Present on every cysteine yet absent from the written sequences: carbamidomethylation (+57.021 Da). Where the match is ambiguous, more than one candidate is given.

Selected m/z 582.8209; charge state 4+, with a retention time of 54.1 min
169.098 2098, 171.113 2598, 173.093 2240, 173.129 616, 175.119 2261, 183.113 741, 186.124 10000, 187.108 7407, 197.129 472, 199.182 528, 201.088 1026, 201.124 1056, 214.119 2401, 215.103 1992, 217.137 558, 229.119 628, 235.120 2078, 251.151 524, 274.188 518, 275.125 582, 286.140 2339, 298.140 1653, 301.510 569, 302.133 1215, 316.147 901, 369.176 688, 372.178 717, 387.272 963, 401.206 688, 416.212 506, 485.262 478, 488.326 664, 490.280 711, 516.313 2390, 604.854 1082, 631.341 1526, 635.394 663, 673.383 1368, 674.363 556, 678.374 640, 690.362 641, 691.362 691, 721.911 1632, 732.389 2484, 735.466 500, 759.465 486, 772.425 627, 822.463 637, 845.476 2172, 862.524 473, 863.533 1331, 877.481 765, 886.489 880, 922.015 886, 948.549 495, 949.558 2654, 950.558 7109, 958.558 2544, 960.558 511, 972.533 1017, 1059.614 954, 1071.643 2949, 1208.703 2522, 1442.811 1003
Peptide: GIDVTAEVTPHHLLLTDELVR
Posterior probability: 0.99
Lower-ranked matches: none found
PTMs: none
Chemical formula: C103H170N28O33
Theoretical neutral mass: 2327.2485 Da
Mass error: +2.6 ppm
Explained intensity: 38%
Bonds covered: 17 of 20
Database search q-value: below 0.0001
Source protein: Dihydroorotase (pyrC, A0ABY6I269)
Protein positions: 247-267
Labelled peaks:
m/z 175.119: y1 +R
m/z 274.188: y2 +V
m/z 387.272: y3 +L
m/z 516.313: y4 +E
m/z 631.341: y5 +D
m/z 732.389: y6 +T
m/z 845.476: y7 +L
m/z 958.558: y8 +L
m/z 1071.643: y9 +L
m/z 1208.703: y10 +H
m/z 604.854: y10(2+)
m/z 673.383: y11(2+) +H
m/z 1442.811: y12 +P
m/z 721.911: y12(2+)
m/z 886.489: y15(2+) +EVT
m/z 922.015: y16(2+) +A
m/z 972.533: y17(2+) +T
m/z 171.113: b2 +GI
m/z 286.140: b3 +D
m/z 877.481: y15-H2O(2+)
m/z 302.133: internal TAE
m/z 372.178: internal PHH
m/z 401.206: internal VTAE
m/z 485.262: internal PHHL

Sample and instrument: Derived from Streptomyces peucetius subsp. caesius. Peptides were produced with trypsin as the protease. The fragmentation method was HCD, and the measurements were made on Q Exactive HF.